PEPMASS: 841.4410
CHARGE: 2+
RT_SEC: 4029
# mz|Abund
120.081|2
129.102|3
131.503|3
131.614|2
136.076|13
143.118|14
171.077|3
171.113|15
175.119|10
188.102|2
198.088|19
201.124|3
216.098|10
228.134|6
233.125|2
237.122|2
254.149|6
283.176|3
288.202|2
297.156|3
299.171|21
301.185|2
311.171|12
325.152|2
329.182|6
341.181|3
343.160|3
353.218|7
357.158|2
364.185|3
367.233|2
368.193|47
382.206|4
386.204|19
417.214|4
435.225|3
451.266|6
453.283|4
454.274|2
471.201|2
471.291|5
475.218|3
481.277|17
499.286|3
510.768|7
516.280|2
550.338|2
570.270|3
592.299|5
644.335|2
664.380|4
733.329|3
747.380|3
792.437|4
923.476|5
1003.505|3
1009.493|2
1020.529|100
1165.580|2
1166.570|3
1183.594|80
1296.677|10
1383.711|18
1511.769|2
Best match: AVQSIYPMQNVYIR, confident, 99%
Molecular formula: C76H120N20O21S
Organism: Ectocarpus siliculosus
Observed mass: 1680.867 Da
Peak annotations: 136.076 = immonium Y | 143.118 = a2 | 171.113 = b2 | 175.119 = y1 | 188.102 = internal QS-CO | 198.088 = internal QS-H2O | 201.124 = internal SI | 216.098 = internal QS | 228.134 = internal VQ | 288.202 = y2 | 299.171 = b3 | 311.171 = internal QSI-H2O | 329.182 = internal QSI | 357.158 = internal PMQ | 364.185 = internal SIY | 368.193 = b4-H2O | 386.204 = b4 | 451.266 = y3 | 471.201 = internal PMQN | 471.291 = a5 | 481.277 = b5-H2O | 499.286 = b5 | 510.768 = y8++ | 550.338 = y4 | 570.270 = internal PMQNV | 592.299 = y9++ | 644.335 = b6-H2O | 664.380 = y5 | 733.329 = internal PMQNVY | 747.380 = y12-H2O++ | 792.437 = y6 | 923.476 = y7 | 1003.505 = y8-NH3 | 1020.529 = y8 | 1166.570 = y9-NH3 | 1183.594 = y9 | 1296.677 = y10 | 1383.711 = y11 | 1511.769 = y12

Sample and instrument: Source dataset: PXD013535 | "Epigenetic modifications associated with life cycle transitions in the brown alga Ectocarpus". Sample organism: Ectocarpus siliculosus. Experimental condition: strain: Ec32; material: histones from isolated nuclei; extract: acid-extracted histones, SDS-PAGE gel band, protease digest. Enzymatic digestion was performed using trypsin. Instrument: Q Exactive HF-X, HCD.